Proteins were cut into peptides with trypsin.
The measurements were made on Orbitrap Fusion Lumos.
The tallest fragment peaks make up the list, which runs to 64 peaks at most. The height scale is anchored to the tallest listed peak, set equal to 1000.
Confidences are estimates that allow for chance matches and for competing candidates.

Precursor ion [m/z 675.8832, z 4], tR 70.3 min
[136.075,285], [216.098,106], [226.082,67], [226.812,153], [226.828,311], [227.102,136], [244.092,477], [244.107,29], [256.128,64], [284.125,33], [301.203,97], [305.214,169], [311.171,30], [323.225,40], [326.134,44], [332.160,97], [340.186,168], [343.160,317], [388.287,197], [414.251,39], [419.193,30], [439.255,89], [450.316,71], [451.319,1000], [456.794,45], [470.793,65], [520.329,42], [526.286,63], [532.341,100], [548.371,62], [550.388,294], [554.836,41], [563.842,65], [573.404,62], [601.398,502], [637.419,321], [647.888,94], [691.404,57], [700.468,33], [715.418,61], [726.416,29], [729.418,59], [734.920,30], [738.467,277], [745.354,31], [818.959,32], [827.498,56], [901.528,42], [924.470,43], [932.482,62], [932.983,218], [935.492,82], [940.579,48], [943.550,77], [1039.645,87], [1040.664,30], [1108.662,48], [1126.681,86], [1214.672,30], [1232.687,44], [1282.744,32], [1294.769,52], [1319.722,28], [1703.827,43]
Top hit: NEVPAK(tmtpro)PELVSPAYYTSVK(tmtpro)
ID confidence: near certain
Close rivals: nothing close
Mods: a TMTpro tag on K6 and a TMTpro tag on K19; Precursor error: +0.2 ppm; Matched intensity: 67%; Protein: Fibronectin type-III domain-containing protein (Bd3610, Q6MHD9); Residues: 56-74; Taxon: Bdellovibrio bacteriovorus; Order not fixed by the main ion series: N1-E2, P4-K6, P7-L9, P12-A13
Peak identities:
[136.075,285] = imm(Y), [216.098,106] = a2, [226.082,67] = b2-H2O, [226.812,153] = ?, [226.828,311] = ?, [227.102,136] = PE internal, [244.092,477] = b2, [244.107,29] = ?, [256.128,64] = SPA internal, [284.125,33] = ?, [301.203,97] = ?, [305.214,169] = tag ion, [311.171,30] = ?, [323.225,40] = ?, [326.134,44] = b3-NH3, [332.160,97] = PAY internal, [340.186,168] = PEL internal, [343.160,317] = b3, [388.287,197] = ?, [414.251,39] = ?, [419.193,30] = SPAY internal, [439.255,89] = PELV internal, [450.316,71] = ?, [451.319,1000] = y1, [456.794,45] = ?, [470.793,65] = ?, [520.329,42] = ?, [526.286,63] = PELVS internal, [532.341,100] = ?, [548.371,62] = ?, [550.388,294] = y2, [554.836,41] = ?, [563.842,65] = ?, [573.404,62] = ?, [601.398,502] = PAK(tmtpro) internal, [637.419,321] = y3, [647.888,94] = ?, [691.404,57] = b10++, [700.468,33] = VPAK(tmtpro) internal, [715.418,61] = ?, [726.416,29] = ?, [729.418,59] = ?, [734.920,30] = b11++, [738.467,277] = y4, [745.354,31] = ?, [818.959,32] = b13++, [827.498,56] = PAK(tmtpro)PE internal, [901.528,42] = y5, [924.470,43] = ?, [932.482,62] = ?, [932.983,218] = ?, [935.492,82] = ?, [940.579,48] = PAK(tmtpro)PEL internal, [943.550,77] = b6, [1039.645,87] = ?, [1040.664,30] = ?, [1108.662,48] = ?, [1126.681,86] = ?, [1214.672,30] = y8-H2O, [1232.687,44] = y8, [1282.744,32] = b9, [1294.769,52] = ?, [1319.722,28] = y9, [1703.827,43] = ?